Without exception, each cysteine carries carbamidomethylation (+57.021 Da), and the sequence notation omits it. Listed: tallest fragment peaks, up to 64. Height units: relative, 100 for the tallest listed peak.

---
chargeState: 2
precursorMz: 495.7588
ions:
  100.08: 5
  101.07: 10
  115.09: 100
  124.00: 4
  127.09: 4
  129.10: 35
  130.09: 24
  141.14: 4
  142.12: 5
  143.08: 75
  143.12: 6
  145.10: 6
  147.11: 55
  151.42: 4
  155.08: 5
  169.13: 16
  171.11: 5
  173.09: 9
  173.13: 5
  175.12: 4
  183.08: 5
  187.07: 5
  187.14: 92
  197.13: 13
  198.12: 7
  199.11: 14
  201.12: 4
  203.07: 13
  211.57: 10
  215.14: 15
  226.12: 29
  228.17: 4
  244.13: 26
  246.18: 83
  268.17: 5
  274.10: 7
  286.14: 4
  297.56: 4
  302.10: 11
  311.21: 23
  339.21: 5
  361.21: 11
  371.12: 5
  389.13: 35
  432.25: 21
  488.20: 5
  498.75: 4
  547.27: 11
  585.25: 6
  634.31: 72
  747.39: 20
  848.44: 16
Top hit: AATLSDADVK
Match probability: 0.99
Alternatives: none close
Modifications: none | Calculated mass: 989.5029 Da | Precursor mass error: +0.1 ppm | Measured neutral mass: 989.503 Da | Residues the ladder does not order: none
Annotation: 115.09 -> a2 | 129.10 -> y1-18 | 130.09 -> y1-17 | 143.08 -> b2 | 145.10 -> internal AT-28 | 147.11 -> y1 | 155.08 -> internal AT-18 | 173.09 -> internal AT | 173.13 -> internal LS-28 | 187.07 -> internal DA | 187.14 -> internal TL-28 | 197.13 -> internal TL-18 | 201.12 -> internal LS | 203.07 -> internal SD | 215.14 -> internal TL | 226.12 -> b3-18 | 228.17 -> y2-18 | 244.13 -> b3 | 246.18 -> y2 | 274.10 -> internal SDA | 286.14 -> internal ADV | 302.10 -> internal DAD | 339.21 -> b4-18 | 361.21 -> y3 | 389.13 -> internal SDAD | 432.25 -> y4 | 547.27 -> y5 | 634.31 -> y6 | 747.39 -> y7 | 848.44 -> y8

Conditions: The material is from Cupriavidus necator H16. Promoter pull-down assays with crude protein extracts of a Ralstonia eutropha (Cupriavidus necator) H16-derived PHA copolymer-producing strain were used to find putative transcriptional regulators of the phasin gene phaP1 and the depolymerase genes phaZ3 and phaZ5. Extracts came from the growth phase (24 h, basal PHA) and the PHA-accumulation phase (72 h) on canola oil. Experimental condition: strain: Re2058/pCB113 (derived from H16); material: promoter pull-down eluate from crude protein extract; medium: mineral salts medium with canola oil and urea; treatment: promoter DNA pull-down. Digestion: trypsin. Spectrometer: Q Exactive HF. Processing: isotope clusters collapsed and converted to charge 1; other peaks left as measured.